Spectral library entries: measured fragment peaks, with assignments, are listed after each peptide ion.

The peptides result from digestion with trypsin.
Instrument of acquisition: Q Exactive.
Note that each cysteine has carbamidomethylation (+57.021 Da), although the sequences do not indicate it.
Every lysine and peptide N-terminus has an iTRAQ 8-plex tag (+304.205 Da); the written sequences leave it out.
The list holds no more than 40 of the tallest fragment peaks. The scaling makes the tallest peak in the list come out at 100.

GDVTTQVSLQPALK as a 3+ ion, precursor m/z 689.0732
101.07 28 imm. Q
141.10 23 int PA-CO
143.10 12
147.11 10
167.08 6
169.10 26 int PA
173.13 29 int VT-CO
201.12 13 int VT
201.18 18
212.10 12 int TQ-H2O
219.19 19
221.19 6
223.20 6
230.11 19 int TQ
297.15 12 int QPA
330.18 5
366.75 18 y4^2
371.70 31
380.71 25
421.77 10
435.73 9
444.74 10
451.31 55 y1
477.26 57 b2
564.40 26 y2
576.32 40 b3
635.43 18 y3
659.36 20 b4-H2O
677.37 44 b4
732.49 100 y4
760.41 17 b5-H2O
778.42 23 b5
842.53 10
843.51 14 y5-NH3
888.46 11 b6-H2O
906.48 50 b6
1005.54 20 b7
1074.57 32 b8-H2O
1075.56 6 b8-NH3
1092.57 12 b8
Confidence: confident, 99%